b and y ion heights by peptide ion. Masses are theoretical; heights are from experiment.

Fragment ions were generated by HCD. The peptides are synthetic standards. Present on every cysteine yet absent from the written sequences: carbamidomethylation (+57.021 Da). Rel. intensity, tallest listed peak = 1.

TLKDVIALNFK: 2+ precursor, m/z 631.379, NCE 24
> 147.1128 0.050 y1
> 215.1390 0.120 b2
> 294.1812 0.060 y2
> 343.2340 0.040 b3
> 408.2242 0.090 y3
> 458.2609 0.110 b4
> 484.7924 0.010 b9++
> 521.3082 0.070 y4
> 524.3135 1.000 y9++
> 557.3293 0.150 b5
> 558.3266 0.040 b10++
> 580.8555 0.090 y10++
> 592.3453 0.190 y5
> 670.4134 0.090 b6
> 705.4294 0.240 y6
> 741.4505 0.040 b7
> 804.4978 0.150 y7
> 854.5346 0.070 b8
> 919.5247 0.510 y8
> 968.5775 0.050 b9
> 1047.6198 0.290 y9
> 1115.6459 0.030 b10

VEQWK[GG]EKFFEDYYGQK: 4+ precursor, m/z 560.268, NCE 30
> 147.1128 0.200 y1
> 229.1183 0.310 b2
> 248.1317 0.130 y4++
> 275.1714 0.060 y2
> 329.6634 0.070 y5++
> 332.1928 0.740 y3
> 357.1768 0.270 b3
> 393.2007 0.020 b5++
> 495.2562 1.000 y4
> 527.5842 0.030 b11+++
> 543.2562 0.080 b4
> 595.3036 0.040 b8++
> 627.9651 0.020 y13+++
> 658.3195 0.200 y5
> 662.8140 0.030 y10++
> 668.8379 0.110 b9++
> 727.3353 0.050 y11++
> 733.3591 0.040 b10++
> 773.3464 0.250 y6
> 785.3940 0.050 b5
> 790.8726 0.280 b11++
> 848.4043 0.040 y12++
> 872.4043 0.040 b12++
> 902.3890 0.050 y7
> 914.4366 0.050 b6
> 941.4440 0.040 y13++
> 1042.5316 0.030 b7
> 1049.4574 0.030 y8

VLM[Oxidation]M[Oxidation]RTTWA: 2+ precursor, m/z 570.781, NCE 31
> 213.1598 0.466 b2
> 276.1343 0.398 y2
> 360.1952 0.080 b3
> 377.1819 0.057 y3
> 433.2172 0.102 b7++
> 464.7044 0.091 y7++
> 521.2465 0.193 y8++
> 634.3307 0.182 y5
> 663.3317 0.057 b5
> 764.3793 0.136 b6
> 781.3661 0.352 y6
> 865.4270 1.000 b7
> 928.4016 0.989 y7
> 1041.4856 0.182 y8

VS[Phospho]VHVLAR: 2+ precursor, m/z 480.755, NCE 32
> 175.1190 0.130 y1
> 246.1561 0.100 y2
> 298.1874 1.000 y5++
> 347.7216 0.060 y6++
> 359.2401 0.480 y3
> 458.3085 0.870 y4
> 595.3674 0.420 y5
> 694.4359 0.040 y6

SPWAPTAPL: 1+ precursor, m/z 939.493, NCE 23
> 229.1547 0.040 y2
> 300.1918 0.030 y3
> 371.1714 0.040 b3
> 442.2085 0.210 b4
> 498.2922 0.680 y5
> 539.2612 0.030 b5
> 569.3293 0.150 y6
> 640.3090 0.060 b6
> 711.3461 1.000 b7
> 755.4086 0.030 y7
> 808.3988 0.030 b8

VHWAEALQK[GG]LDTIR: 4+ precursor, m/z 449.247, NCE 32
> 175.1190 0.270 y1
> 237.1346 0.410 b2
> 288.2030 0.150 y2
> 312.1505 0.080 b5++
> 389.2507 0.550 y3
> 423.2139 0.270 b3
> 430.2534 0.110 y6++
> 494.2510 0.270 b4
> 504.2776 1.000 y4
> 550.8248 0.110 y8++
> 617.3617 0.750 y5
> 623.2936 0.360 b5
> 694.3307 0.630 b6
> 807.4148 0.050 b7
> 859.4996 0.250 y6
> 935.4734 0.050 b8
> 987.5582 0.050 y7

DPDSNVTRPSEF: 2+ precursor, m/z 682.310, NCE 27
> 166.0863 0.120 y1
> 213.0870 0.290 b2
> 295.1288 0.050 y2
> 328.1139 0.420 b3
> 382.1609 0.030 y3
> 415.1460 0.230 b4
> 443.2067 0.040 b8++
> 479.2137 0.670 y4
> 491.7331 0.010 b9++
> 529.1889 0.200 b5
> 535.2491 0.020 b10++
> 599.7704 0.190 b11++
> 624.7964 0.280 y11++
> 628.2573 0.330 b6
> 635.3148 0.320 y5
> 729.3050 0.070 b7
> 736.3624 1.000 y6
> 835.4308 0.360 y7
> 885.4061 0.530 b8
> 949.4738 0.390 y8
> 1036.5059 0.410 y9
> 1069.4908 0.050 b10
> 1151.5327 0.260 y10
> 1198.5334 0.060 b11